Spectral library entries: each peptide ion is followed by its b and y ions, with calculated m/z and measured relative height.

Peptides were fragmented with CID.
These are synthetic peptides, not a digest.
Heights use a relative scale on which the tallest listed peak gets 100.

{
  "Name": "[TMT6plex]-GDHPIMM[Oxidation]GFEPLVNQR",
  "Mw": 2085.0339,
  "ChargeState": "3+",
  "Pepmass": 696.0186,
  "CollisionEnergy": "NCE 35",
  "peak_list": [[270.14, 2, "b3++"], [303.18, 1, "y2"], [318.67, 4, "b4++"], [363.72, 6, "y6++"], [375.21, 19, "b5++"], [402.22, 16, "b2"], [417.22, 15, "y3"], [440.73, 12, "b6++"], [514.25, 26, "b7++"], [516.29, 8, "y4"], [530.28, 1, "y9++"], [539.28, 64, "b3"], [542.76, 37, "b8++"], [603.80, 5, "y10++"], [616.29, 31, "b9++"], [629.37, 7, "y5"], [636.33, 2, "b4"], [669.32, 14, "y11++"], [680.82, 87, "b10++"], [725.86, 1, "y12++"], [726.43, 100, "y6"], [729.34, 6, "b11++"], [749.41, 20, "b5"], [774.39, 32, "y13++"], [785.88, 9, "b12++"], [835.42, 10, "b13++"], [842.92, 1, "y14++"], [855.47, 32, "y7"], [880.45, 4, "b6"], [892.44, 3, "b14++"], [900.43, 1, "y15++"], [956.47, 4, "b15++"], [1002.54, 17, "y8"], [1027.49, 1, "b7"], [1059.56, 29, "y9"], [1084.51, 1, "b8"], [1206.59, 4, "y10"], [1231.58, 2, "b9"], [1337.63, 13, "y11"], [1360.62, 3, "b10"]]
}

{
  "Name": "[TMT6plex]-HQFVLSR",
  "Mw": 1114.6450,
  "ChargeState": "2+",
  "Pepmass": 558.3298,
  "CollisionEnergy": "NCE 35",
  "peak_list": [[175.12, 35, "y1"], [262.15, 6, "y2"], [367.23, 46, "b1"], [371.22, 39, "b4++"], [375.24, 15, "y3"], [427.76, 11, "b5++"], [471.27, 18, "b6++"], [474.30, 17, "y4"], [495.29, 38, "b2"], [621.37, 39, "y5"], [642.36, 41, "b3"], [741.42, 76, "b4"], [749.43, 100, "y6"], [854.51, 58, "b5"], [941.54, 35, "b6"]]
}

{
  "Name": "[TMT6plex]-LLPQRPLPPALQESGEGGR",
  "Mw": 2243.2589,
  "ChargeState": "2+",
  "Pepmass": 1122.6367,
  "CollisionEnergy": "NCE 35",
  "peak_list": [[343.25, 20, "b1"], [418.20, 1, "y4"], [456.34, 51, "b2"], [475.23, 4, "y5"], [553.39, 1, "b3"], [562.26, 49, "y6"], [599.30, 1, "y12++"], [656.92, 4, "b10++"], [681.45, 8, "b4"], [691.30, 4, "y7"], [713.46, 4, "b11++"], [777.49, 7, "b12++"], [782.42, 3, "y15++"], [819.36, 5, "y8"], [837.55, 31, "b5"], [842.01, 12, "b13++"], [846.44, 3, "y16++"], [885.53, 7, "b14++"], [894.97, 36, "y17++"], [914.04, 5, "b15++"], [932.44, 8, "y9"], [934.60, 7, "b6"], [951.51, 11, "y18++"], [978.56, 23, "b16++"], [1003.48, 8, "y10"], [1007.07, 9, "b17++"], [1035.58, 30, "b18++"], [1047.69, 47, "b7"], [1100.53, 34, "y11"], [1144.74, 4, "b8"], [1197.59, 70, "y12"], [1241.79, 3, "b9"], [1310.67, 4, "y13"], [1312.83, 12, "b10"], [1407.72, 100, "y14"], [1425.91, 15, "b11"], [1553.97, 14, "b12"], [1563.82, 4, "y15"], [1683.02, 69, "b13"], [1770.05, 7, "b14"], [1788.94, 7, "y17"], [1827.07, 4, "b15"], [1956.11, 51, "b16"]]
}

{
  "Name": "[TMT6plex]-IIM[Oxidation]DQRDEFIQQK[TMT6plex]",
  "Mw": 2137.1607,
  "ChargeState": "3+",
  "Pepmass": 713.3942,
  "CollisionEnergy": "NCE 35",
  "peak_list": [[343.25, 33, "b1"], [376.28, 67, "y1"], [456.34, 33, "b2"], [504.33, 33, "y2"], [623.82, 67, "b8++"], [632.39, 67, "y3"], [697.35, 100, "b9++"], [892.55, 67, "y5"], [1021.59, 33, "y6"]]
}

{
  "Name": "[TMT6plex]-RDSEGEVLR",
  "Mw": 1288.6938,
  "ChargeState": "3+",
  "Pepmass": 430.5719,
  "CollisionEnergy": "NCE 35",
  "peak_list": [[175.12, 31, "y1"], [193.64, 8, "b1++"], [251.15, 44, "b2++"], [288.20, 13, "y2"], [294.67, 13, "b3++"], [351.69, 4, "y6++"], [359.19, 37, "b4++"], [386.27, 8, "b1"], [387.27, 63, "y3"], [395.21, 13, "y7++"], [452.72, 85, "y8++"], [501.76, 100, "b7++"], [516.31, 17, "y4"], [558.30, 87, "b8++"], [573.34, 46, "y5"], [588.33, 6, "b3"], [702.38, 6, "y6"], [789.41, 13, "y7"], [903.44, 2, "b6"], [904.44, 4, "y8"], [1002.51, 6, "b7"]]
}

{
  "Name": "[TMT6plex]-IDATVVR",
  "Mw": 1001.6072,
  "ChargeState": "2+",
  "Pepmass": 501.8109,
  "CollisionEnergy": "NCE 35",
  "peak_list": [[175.12, 30, "y1"], [274.19, 2, "y2"], [343.25, 11, "b1"], [373.26, 2, "y3"], [458.28, 95, "b2"], [474.30, 5, "y4"], [529.32, 5, "b3"], [545.34, 100, "y5"], [630.37, 18, "b4"], [660.37, 25, "y6"], [729.43, 56, "b5"], [828.50, 51, "b6"]]
}

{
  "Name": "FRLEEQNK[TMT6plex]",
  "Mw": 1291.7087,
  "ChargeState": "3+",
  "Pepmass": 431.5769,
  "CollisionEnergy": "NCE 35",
  "peak_list": [[245.66, 23, "y2++"], [273.66, 1, "b4++"], [304.18, 8, "b2"], [309.69, 27, "y3++"], [338.18, 14, "b5++"], [374.21, 10, "y4++"], [376.28, 68, "y1"], [402.21, 99, "b6++"], [417.26, 10, "b3"], [438.73, 3, "y5++"], [459.23, 72, "b7++"], [490.32, 100, "y2"], [495.28, 10, "y6++"], [546.30, 20, "b4"], [573.33, 1, "y7++"], [618.38, 3, "y3"], [675.35, 30, "b5"], [803.40, 11, "b6"]]
}

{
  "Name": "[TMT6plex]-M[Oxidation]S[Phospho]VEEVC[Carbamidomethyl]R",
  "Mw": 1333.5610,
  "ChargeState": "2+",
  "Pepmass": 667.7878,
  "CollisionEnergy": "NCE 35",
  "peak_list": [[335.15, 17, "y2"], [346.66, 1, "y5++"], [377.21, 14, "b1"], [396.19, 2, "y6++"], [434.22, 60, "y3"], [479.69, 4, "y7++"], [544.20, 20, "b2"], [563.26, 58, "y4"], [643.27, 7, "b3"], [692.30, 54, "y5"], [772.32, 28, "b4"], [791.37, 100, "y6"], [901.36, 31, "b5"], [958.37, 10, "y7"], [1000.43, 18, "b6"], [1160.46, 8, "b7"]]
}